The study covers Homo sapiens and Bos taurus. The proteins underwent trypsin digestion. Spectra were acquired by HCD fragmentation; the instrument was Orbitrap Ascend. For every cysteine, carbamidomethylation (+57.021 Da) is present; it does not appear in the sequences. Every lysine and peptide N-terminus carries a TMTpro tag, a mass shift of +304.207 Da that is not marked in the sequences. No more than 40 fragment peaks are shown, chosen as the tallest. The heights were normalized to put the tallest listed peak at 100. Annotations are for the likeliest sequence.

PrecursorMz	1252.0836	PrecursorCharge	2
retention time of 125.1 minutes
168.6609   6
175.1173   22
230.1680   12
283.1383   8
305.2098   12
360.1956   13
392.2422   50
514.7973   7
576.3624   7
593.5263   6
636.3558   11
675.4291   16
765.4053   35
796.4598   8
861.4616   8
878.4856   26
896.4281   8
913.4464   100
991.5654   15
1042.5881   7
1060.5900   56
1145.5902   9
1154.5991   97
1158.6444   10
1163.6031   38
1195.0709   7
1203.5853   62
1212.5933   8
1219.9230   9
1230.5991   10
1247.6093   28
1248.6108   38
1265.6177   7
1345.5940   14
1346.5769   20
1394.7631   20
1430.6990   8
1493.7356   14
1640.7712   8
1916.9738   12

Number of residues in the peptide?
It contains 19 residues.

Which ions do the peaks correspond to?
m/z 175.12: y1
m/z 305.21: cleaved tag
m/z 360.20: y3
m/z 392.24: b1
m/z 636.36: b3
m/z 765.41: b4
m/z 878.49: b5
m/z 896.43: y8-NH3
m/z 913.45: y8
m/z 991.57: b6
m/z 1060.59: b7-H3PO4
m/z 1247.61: y12-H3PO4
m/z 1248.61: y12-H3PO4 isotope
m/z 1345.59: y12
m/z 1640.77: y15-H3PO4

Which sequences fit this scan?
SPFEIIS[+79.9663]PPAS[+79.9663]PPEMVGQR
Match confidence: 99%